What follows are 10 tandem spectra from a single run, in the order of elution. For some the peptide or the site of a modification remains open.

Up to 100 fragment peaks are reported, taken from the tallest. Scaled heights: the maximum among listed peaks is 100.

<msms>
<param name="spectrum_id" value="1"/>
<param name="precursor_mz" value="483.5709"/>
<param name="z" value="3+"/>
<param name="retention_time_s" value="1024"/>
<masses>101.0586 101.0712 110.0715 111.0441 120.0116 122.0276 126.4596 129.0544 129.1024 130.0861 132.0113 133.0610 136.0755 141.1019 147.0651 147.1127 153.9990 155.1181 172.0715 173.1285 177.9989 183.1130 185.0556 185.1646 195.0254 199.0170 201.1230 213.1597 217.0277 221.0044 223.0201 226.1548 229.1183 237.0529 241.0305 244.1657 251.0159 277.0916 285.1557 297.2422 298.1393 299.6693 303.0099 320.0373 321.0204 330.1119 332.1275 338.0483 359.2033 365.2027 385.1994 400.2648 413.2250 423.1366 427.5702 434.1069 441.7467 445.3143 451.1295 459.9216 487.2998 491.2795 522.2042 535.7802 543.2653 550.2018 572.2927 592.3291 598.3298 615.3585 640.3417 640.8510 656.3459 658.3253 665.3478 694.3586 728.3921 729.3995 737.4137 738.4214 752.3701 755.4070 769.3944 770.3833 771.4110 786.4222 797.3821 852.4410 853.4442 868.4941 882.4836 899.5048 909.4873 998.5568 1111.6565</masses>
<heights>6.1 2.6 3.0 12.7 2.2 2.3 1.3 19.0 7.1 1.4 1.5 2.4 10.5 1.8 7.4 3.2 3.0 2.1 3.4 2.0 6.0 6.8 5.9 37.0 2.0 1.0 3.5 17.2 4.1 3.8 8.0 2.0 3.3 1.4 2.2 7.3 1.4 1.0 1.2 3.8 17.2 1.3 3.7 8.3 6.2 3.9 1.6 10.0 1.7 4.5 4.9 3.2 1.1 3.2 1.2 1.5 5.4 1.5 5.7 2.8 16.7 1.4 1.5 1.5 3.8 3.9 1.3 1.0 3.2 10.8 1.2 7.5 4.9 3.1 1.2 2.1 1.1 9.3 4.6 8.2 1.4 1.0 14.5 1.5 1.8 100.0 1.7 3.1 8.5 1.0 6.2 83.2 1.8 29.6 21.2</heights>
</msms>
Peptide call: DC[Cysteinyl]LVIGNQSRPK
Est. probability: 85%
Next best: something unlisted (15%)
Taxon: Sordaria macrospora; Observed mass: 1447.691 Da
Explained peaks:
y1	147.11
y2	244.17
y3	400.26
y4	487.30
y5	615.36
y6	729.40
y6^2+	365.20
y7	786.42
y8	899.50
y10	1111.66
b2	338.05
b3	451.13
b4	550.20
y1-H2O	129.10
y1-NH3	130.09
y2-H2O	226.15
y5-NH3	598.33
y5-NH3^2+	299.67
y7-NH3	769.39
y7-NH3^2+	385.20
y8-NH3	882.48
y8-NH3^2+	441.75
y9-NH3^2+	491.28
y11-H2O^2+	658.33
b2-H2O	320.04
a3	423.14
a4	522.20
int(GN)	172.07
int(LV-CO)	185.16
int(LV)	213.16
int(IGN)	285.16
immonium Q	101.07

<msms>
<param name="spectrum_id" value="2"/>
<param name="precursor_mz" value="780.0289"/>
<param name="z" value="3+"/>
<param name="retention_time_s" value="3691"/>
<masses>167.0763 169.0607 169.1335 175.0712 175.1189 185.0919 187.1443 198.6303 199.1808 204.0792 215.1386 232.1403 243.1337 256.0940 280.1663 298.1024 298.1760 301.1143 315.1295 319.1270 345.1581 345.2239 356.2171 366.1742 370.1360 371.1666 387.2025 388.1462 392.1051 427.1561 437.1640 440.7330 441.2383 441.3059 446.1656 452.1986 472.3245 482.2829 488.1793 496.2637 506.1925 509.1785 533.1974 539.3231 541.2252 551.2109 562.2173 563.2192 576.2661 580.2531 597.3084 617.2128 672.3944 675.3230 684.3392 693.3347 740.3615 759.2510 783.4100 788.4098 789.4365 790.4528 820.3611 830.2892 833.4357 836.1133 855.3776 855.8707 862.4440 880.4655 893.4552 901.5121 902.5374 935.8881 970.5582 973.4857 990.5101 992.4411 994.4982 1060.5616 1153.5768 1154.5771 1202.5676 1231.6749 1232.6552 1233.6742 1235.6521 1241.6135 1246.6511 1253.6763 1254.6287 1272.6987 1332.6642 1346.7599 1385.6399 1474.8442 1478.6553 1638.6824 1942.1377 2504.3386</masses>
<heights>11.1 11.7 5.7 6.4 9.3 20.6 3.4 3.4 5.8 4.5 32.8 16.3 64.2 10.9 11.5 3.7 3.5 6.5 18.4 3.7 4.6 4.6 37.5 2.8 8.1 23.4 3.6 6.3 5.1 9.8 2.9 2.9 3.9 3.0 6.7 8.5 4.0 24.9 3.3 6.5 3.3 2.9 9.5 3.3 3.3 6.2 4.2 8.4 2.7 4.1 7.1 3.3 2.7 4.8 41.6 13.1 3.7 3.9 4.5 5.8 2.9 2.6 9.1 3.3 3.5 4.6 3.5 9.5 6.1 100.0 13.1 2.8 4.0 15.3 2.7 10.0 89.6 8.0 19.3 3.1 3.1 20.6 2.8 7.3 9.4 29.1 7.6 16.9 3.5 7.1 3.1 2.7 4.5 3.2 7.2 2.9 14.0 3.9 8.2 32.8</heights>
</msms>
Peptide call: IELLC[Carbamidomethyl]AC[Carbamidomethyl]GGN[Ammonia-loss]C[Carbamidomethyl]LNPVSDHIGR
Est. probability: 70%
Next best: something unlisted (30%)
Observed mass: 2337.065 Da
Explained peaks:
y1	175.12
y2	232.14
y3	345.22
y4	482.28
y5	597.31
y6	684.34
y7	783.41
y8	880.47
y8^2+	440.73
y9	994.50
y16^2+	855.38
b2	243.13
b3	356.22
y8-H2O	862.44
a2	215.14
int(LC[Carbamidomethyl]A)	345.16
int(DHI)	366.17
int(LLC[Carbamidomethyl])	387.20
int(C[Carbamidomethyl]AC[Carbamidomethyl])	392.11

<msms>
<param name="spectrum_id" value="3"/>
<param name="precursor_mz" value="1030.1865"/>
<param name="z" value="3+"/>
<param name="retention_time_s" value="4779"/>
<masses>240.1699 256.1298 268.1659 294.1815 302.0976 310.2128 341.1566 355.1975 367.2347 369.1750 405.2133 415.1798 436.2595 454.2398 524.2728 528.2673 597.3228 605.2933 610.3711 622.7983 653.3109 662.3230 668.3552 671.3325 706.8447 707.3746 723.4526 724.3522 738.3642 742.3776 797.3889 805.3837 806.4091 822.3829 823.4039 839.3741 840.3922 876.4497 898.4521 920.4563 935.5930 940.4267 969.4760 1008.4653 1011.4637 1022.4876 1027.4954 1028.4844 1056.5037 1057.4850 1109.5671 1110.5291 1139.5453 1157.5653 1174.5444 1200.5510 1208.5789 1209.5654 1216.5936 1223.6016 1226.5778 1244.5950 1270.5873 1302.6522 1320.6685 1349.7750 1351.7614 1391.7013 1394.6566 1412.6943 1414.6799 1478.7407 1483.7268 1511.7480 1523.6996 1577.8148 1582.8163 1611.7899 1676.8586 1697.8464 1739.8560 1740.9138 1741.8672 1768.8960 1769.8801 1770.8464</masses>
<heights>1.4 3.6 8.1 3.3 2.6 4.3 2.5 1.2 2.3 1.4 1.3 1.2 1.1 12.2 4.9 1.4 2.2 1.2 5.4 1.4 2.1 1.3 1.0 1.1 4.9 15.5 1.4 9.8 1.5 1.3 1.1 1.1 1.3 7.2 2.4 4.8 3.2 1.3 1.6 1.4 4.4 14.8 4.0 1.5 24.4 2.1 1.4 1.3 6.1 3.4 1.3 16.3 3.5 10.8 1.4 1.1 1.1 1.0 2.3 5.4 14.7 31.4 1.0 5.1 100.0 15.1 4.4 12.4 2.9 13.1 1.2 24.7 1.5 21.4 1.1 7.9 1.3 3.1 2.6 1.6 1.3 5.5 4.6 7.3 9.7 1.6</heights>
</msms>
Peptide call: SD[Dehydrated]RIPGVDFSTSPAVVSAPIVATDAETEFK
Est. probability: 75%
Next best: S[Dehydrated]DRIPGVDFSTSPAVVSAPIVATDAETEFK (15%)
The doubt is over which residue is modified.
Taxon: Sordaria macrospora; Observed mass: 3087.538 Da
Explained peaks for the first candidate:
y2	294.18
y4	524.27
y5	653.31
y6	724.35
y7	839.37
y8	940.43
y9	1011.46
y10	1110.53
y11	1223.60
y12	1320.67
y13	1391.70
y14	1478.74
y15	1577.81
y16	1676.86
b3	341.16
b4	454.24
b7	707.37
b9	969.48
b10	1056.50
b11	1157.57
b12	1244.60
b12^2+	622.80
b13^2+	671.33
b14	1412.69
b14^2+	706.84
b15	1511.75
b17	1697.85
b18	1768.90
y3-H2O	405.21
y12-H2O	1302.65
b8-NH3	805.38
b11-H2O	1139.55
b12-H2O	1226.58
b13-H2O^2+	662.32
b14-H2O	1394.66
b16-NH3^2+	797.39
a12	1216.59
int(SPA)	256.13
int(IPG)	268.17
int(PIV)	310.21
int(SPAV)	355.20
int(IPGV)	367.23
int(PGVD)	369.18
int(PIVATD)	597.32

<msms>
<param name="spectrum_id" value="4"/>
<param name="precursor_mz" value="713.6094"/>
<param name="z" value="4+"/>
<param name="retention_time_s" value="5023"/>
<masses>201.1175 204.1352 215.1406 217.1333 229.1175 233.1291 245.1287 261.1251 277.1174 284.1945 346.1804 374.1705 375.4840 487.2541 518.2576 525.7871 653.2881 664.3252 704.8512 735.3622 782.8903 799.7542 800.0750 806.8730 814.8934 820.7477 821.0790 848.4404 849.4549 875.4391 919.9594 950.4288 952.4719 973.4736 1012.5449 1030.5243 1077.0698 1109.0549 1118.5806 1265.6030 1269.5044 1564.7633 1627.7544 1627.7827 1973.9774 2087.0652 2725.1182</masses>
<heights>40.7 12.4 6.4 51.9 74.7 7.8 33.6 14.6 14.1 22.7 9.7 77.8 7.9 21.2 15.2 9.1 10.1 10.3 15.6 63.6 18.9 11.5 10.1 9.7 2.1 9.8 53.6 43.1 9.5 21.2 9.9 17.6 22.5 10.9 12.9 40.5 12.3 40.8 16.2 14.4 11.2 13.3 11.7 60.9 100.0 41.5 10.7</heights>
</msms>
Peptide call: LDYPFEIAFKPQHM[Oxidation]GNVLAEW[Dioxidation]LGK
Est. probability: 40%
Next best: something unlisted (60%)
Observed mass: 2850.408 Da
Explained peaks:
y2	204.14
y5	664.33
y6	735.36
y7	848.44
y10	1118.58
y11	1265.60
y14	1627.78
y17	1973.98
y18	2087.07
y21^3+	820.75
b2	229.12
y4-NH3	518.26
b3-H2O	374.17
int(PF-CO)	217.13
int(PF)	245.13
int(FE)	277.12
int(VLA)	284.19
int(PFEI)	487.25

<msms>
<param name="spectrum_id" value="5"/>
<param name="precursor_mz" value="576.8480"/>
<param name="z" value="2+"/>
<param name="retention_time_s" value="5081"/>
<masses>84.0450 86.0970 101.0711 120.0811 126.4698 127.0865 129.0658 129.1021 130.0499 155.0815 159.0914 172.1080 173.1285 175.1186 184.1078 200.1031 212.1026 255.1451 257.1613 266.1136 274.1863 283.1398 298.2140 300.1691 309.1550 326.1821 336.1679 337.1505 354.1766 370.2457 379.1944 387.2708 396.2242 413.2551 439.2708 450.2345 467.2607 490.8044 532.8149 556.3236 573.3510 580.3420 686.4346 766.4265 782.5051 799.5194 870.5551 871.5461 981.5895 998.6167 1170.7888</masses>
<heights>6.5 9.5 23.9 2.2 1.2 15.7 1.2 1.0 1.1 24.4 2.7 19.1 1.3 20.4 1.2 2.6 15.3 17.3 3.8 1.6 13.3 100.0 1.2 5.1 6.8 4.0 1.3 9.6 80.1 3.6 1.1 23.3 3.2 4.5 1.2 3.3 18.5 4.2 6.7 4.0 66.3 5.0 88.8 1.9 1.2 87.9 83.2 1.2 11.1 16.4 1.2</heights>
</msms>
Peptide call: [Delta:H(2)C(2)]-AGQALLWLVR
Est. probability: 80%
Next best: something unlisted (20%)
Observed mass: 1151.681 Da
Explained peaks:
y1	175.12
y2	274.19
y3	387.27
y4	573.35
y5	686.43
y6	799.52
y7	870.56
y8	998.62
b2	155.08
b3	283.14
b4	354.18
b5	467.26
b6	580.34
b7	766.43
y2-NH3	257.16
y3-NH3	370.25
y4-NH3	556.32
y8-NH3	981.59
b3-NH3	266.11
b4-H2O	336.17
b4-NH3	337.15
b5-NH3	450.23
a2	127.09
a3	255.15
a4	326.18
int(QA-CO)	172.11
int(QA)	200.10
int(ALL)	298.21
int(LW)	300.17
int(LLW)	413.26
immonium Q-NH3	84.05
immonium L/I	86.10
immonium Q	101.07
immonium W	159.09

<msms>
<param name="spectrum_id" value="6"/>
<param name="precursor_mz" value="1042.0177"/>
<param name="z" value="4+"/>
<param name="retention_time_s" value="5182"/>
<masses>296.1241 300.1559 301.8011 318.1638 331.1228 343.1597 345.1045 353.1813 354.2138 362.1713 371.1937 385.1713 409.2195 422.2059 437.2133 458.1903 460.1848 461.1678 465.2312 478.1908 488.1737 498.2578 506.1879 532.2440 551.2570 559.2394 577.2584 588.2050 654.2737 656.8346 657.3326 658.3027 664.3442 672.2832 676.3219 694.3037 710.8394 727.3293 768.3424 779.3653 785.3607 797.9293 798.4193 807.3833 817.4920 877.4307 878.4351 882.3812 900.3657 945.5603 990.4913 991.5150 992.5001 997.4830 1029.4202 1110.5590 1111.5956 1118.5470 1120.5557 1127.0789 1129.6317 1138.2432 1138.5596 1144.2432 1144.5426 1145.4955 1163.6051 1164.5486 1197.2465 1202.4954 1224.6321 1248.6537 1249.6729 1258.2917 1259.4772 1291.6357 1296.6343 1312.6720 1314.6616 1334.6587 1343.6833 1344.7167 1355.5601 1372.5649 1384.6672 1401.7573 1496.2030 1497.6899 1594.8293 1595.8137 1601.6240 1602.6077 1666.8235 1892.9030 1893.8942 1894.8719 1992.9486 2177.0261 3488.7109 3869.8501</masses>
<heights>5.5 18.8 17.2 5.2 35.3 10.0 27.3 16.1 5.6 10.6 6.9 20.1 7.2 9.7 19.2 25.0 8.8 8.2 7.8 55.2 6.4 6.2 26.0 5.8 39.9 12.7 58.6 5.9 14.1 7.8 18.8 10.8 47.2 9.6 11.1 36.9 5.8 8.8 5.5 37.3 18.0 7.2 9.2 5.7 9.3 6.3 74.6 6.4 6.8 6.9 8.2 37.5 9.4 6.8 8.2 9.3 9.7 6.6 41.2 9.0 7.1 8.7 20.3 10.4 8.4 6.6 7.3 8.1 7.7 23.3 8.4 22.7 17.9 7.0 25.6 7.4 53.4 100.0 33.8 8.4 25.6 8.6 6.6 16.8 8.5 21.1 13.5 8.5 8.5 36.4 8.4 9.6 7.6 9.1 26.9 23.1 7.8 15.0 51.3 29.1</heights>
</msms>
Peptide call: NTDFVVPSEALGDAEFQHVIDN[Deamidated]VAPGKPPPNVWTVM[Oxidation]QK picked at isotope +1
Est. probability: 40%
Next best: NTDFVVPSEALGDAEFQ[Deamidated]HVIDNVAPGKPPPNVWTVM[Oxidation]QK picked at isotope +1 (10%); NTDFVVPSEALGDAEFQHVIDNVAPGKPPPNVWTVM[Oxidation]QK picked at isotope +2 (10%); something unlisted (40%)
Either deamidation, or the instrument picked a heavier isotope.
Observed mass: 4164.042 Da (M+1 peak)
Explained peaks for the first candidate:
y3	422.21
y9	1118.55
y11	1312.67
y11^2+	656.83
y14	1594.83
y14^2+	797.93
y27^2+	1496.20
y32	3488.71
b3	331.12
b4	478.19
b5	577.26
b6	676.32
y21-H2O^2+	1163.61
b4-H2O	460.18
b4-NH3	461.17
b5-H2O	559.24
b6-H2O	658.30
int(APGK)	354.21
int(DFV)	362.17
int(PSEA)	385.17
y11^2+ M+1	657.33

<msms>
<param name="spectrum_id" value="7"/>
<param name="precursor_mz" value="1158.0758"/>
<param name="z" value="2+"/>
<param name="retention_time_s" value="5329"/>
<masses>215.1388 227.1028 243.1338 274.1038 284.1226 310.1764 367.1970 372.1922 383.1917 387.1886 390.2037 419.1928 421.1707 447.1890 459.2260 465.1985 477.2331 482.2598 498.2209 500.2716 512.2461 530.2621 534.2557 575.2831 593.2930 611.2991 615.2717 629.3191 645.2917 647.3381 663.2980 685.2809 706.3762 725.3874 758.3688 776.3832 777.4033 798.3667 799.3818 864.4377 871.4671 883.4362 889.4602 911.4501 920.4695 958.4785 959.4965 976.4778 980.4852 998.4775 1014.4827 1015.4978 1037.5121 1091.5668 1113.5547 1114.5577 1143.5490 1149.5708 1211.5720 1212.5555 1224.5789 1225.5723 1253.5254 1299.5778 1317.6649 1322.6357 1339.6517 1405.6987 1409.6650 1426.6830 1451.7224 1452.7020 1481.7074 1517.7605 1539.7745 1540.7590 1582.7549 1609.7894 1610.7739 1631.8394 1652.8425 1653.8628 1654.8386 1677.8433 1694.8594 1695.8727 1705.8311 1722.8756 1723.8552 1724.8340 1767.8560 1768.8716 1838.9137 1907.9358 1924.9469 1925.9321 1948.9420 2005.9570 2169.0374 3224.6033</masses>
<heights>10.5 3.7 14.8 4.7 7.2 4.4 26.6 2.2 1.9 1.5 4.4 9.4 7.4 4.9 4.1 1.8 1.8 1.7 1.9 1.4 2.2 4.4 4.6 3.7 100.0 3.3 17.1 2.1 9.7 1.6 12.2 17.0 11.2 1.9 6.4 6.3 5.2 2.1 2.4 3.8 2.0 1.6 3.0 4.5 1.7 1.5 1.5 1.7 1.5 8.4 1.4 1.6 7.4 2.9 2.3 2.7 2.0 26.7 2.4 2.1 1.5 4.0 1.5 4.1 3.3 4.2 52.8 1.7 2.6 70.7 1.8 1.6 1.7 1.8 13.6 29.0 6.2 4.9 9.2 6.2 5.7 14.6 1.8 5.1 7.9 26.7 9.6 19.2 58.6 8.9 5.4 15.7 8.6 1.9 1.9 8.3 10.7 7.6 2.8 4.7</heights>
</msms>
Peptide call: ELFSADLLSPEVQSALPEGYK with a sodium ion in place of a proton (+21.982 Da); the site is not settled
Est. probability: 90%
Next best: nothing close
Taxon: Sordaria macrospora; Observed mass: 2314.137 Da
Explained peaks:
y2	310.18
y3	367.20
y5	593.29
y6	706.38
y7	777.40
y8	864.44
y10	1091.57
y12	1339.65
y13	1426.68
y14	1539.77
y15	1652.84
y16	1767.86
y17	1838.91
y18	1925.93
b2	243.13
b3	390.20
b4	477.23
b6	663.30
b7	776.38
b8	889.46
b11	1224.58
b13	1451.72
b15	1609.79
b16	1722.88
b18	1948.94
b19	2005.96
b20	2169.04
y5-H2O	575.28
y11-NH3	1225.57
y12-NH3	1322.64
y13-NH3	1409.67
y17-NH3^2+	911.45
y18-H2O	1907.94
b3-H2O	372.19
b4-H2O	459.23
b5-H2O	530.26
b6-H2O	645.29
b7-H2O	758.37
b8-H2O	871.47
b9-H2O	958.48
b16-NH3	1705.83
a2	215.14
a16	1694.86
prec-NH3^2+	1149.57
int(PE)	227.10
int(SAD)	274.10
int(PEG)	284.12
int(SADL)	387.19
int(FSAD)	421.17
int(PEGY)	447.19

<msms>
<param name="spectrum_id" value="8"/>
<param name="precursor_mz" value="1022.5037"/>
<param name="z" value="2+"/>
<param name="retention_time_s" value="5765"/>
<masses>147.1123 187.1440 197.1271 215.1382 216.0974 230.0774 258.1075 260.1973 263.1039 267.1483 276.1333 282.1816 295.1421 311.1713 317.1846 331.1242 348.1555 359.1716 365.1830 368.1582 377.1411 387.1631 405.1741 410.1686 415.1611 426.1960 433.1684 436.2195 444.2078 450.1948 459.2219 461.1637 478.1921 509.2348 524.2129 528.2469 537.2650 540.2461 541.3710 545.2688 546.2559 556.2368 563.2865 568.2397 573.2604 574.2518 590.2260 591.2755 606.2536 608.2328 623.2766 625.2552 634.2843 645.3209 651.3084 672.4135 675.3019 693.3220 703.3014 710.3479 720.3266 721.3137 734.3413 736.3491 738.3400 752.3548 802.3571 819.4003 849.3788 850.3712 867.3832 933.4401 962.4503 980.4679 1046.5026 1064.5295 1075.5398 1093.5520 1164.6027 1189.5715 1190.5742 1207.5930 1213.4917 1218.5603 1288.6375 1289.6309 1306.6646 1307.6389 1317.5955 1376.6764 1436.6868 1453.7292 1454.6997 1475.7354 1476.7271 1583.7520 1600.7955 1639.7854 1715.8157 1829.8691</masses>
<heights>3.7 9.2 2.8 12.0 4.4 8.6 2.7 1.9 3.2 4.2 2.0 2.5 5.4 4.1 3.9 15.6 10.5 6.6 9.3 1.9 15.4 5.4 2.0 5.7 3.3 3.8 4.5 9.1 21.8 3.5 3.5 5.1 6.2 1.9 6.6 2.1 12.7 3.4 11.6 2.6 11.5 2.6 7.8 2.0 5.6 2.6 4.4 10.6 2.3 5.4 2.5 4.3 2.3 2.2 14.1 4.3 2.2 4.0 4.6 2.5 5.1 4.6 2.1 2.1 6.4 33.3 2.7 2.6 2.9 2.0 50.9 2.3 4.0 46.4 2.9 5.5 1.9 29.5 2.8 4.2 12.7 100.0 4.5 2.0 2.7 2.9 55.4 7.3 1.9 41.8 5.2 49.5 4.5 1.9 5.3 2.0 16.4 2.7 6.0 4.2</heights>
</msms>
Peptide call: LTNDFFVNLLDTNTAW[Dioxidation]K
Est. probability: 90%
Next best: nothing close
Taxon: Sordaria macrospora; Observed mass: 2042.993 Da
Explained peaks:
y1	147.11
y2	365.18
y3	436.22
y4	537.27
y5	651.31
y6	752.35
y7	867.38
y8	980.47
y9	1093.55
y10	1207.59
y11	1306.66
y12	1453.73
y13	1600.80
y14	1715.82
y15	1829.87
b2	215.14
b4	444.21
b5	591.28
b6	738.34
b9	1064.53
y2-NH3	348.16
y5-NH3	634.28
y6-H2O	734.34
y7-H2O	849.38
y8-H2O	962.45
y9-H2O	1075.54
y10-H2O	1189.57
y10-NH3	1190.57
y11-NH3	1289.63
y11-NH3^2+	645.32
b2-H2O	197.13
b3-H2O	311.17
b4-H2O	426.20
b5-H2O	573.26
b5-NH3	574.25
b6-H2O	720.33
b6-NH3	721.31
b7-H2O	819.40
b8-H2O	933.44
b12-NH3	1376.68
a2	187.14
a6	710.35
int(TN)	216.10
int(ND)	230.08
int(DF)	263.10
int(FF-CO)	267.15
int(FF)	295.14
int(TND)	331.12
int(DFF)	410.17
int(TNDF)	478.19
int(DFFV)	509.23
int(NDFF)	524.21

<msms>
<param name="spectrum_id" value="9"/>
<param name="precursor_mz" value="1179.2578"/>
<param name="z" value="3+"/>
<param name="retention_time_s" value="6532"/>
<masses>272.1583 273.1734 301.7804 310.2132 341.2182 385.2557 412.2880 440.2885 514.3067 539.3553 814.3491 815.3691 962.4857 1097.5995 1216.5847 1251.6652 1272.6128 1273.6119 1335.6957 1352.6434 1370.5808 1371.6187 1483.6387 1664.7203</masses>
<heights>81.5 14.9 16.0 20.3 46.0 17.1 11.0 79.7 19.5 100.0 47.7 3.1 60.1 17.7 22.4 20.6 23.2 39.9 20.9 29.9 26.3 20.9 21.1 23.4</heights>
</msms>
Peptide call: VQLVVPETTEANAPVLLVYEGPSS[Phospho]PTSYEIPR
Est. probability: 50%
Next best: VQLVVPETTEANAPVLLVYEGPS[Phospho]SPTSYEIPR (10%); something unlisted (40%)
The doubt is over which residue is modified.
Observed mass: 3534.752 Da
Explained peaks for the first candidate:
y3	385.26
y4	514.31
y8	962.49
y12	1370.58
b3	341.22
b4	440.29
b5	539.36
y12-H3PO4	1272.61
b13-NH3	1335.70
int(PVL)	310.21

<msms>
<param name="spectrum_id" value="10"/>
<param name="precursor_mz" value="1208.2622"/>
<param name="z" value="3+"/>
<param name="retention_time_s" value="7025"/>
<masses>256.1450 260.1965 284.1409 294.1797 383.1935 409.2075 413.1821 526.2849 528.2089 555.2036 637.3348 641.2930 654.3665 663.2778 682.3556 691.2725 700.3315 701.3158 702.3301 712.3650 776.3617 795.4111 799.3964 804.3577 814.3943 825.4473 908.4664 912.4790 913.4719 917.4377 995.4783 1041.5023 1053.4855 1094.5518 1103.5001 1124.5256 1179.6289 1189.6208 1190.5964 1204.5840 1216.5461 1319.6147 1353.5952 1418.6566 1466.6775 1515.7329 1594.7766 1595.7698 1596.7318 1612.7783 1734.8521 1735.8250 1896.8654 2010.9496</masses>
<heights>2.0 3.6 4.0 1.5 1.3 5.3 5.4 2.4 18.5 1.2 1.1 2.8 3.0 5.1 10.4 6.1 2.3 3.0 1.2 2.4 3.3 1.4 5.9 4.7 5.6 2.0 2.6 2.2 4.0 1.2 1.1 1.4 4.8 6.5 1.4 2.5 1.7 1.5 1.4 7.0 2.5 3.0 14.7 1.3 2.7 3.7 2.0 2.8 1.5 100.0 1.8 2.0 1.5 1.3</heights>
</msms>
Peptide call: WIGPEVPSEVLPWEDYIPPVDYQVID[Dehydrated]DNDIK
Est. probability: 15%
Next best: WIGPEVPSEVLPWEDYIPPVDYQVIDD[Dehydrated]NDIK (15%); WIGPEVPSEVLPWEDYIPPVDYQVIDDND[Dehydrated]IK (15%); something unlisted (55%)
The doubt is over which residue is modified.
Observed mass: 3621.765 Da
Explained peaks for the first candidate:
y2	260.20
y6	701.32
y7	814.39
y8	913.47
y9	1041.50
y10	1204.58
y11	1319.61
y12	1418.66
y13	1515.73
y14	1612.78
b6	682.36
b9	995.48
b10	1094.55
b15	1734.85
b17	2010.95
y14-H2O	1594.78
y14-NH3	1595.77
b11-H2O	1189.62
int(PW-CO)	256.15
int(PW)	284.14
int(PPV)	294.18
int(GPEV)	383.19
int(PPVD)	409.21
int(PWE)	413.18
int(PSEVL)	526.28
int(PWED)	528.21
int(PWEDY)	691.27
int(PPVDYQ)	700.33
int(PWEDYI)	804.36

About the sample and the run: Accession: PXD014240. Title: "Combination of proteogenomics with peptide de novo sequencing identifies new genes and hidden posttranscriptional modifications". The sample was taken from Sordaria macrospora. Proteins were cut into peptides with trypsin.